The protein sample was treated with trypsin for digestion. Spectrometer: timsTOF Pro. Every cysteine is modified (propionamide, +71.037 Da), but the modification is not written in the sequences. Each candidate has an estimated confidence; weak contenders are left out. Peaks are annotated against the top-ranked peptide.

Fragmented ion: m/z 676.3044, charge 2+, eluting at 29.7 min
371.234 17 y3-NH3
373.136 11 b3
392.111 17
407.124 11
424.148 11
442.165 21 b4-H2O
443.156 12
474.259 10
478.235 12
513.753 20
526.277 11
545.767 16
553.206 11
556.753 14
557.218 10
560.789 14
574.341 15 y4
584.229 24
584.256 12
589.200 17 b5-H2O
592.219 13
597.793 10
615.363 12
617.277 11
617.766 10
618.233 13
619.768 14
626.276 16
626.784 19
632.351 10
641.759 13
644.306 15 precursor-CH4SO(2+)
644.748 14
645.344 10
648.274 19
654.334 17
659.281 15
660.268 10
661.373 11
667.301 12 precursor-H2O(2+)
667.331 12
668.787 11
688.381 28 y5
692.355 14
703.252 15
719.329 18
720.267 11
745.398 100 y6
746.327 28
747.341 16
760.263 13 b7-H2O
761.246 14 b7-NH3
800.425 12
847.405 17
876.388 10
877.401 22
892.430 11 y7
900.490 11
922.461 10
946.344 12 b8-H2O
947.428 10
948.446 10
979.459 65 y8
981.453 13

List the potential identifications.
EDQSM(+15.99)GNWQIK
How sure: 0.99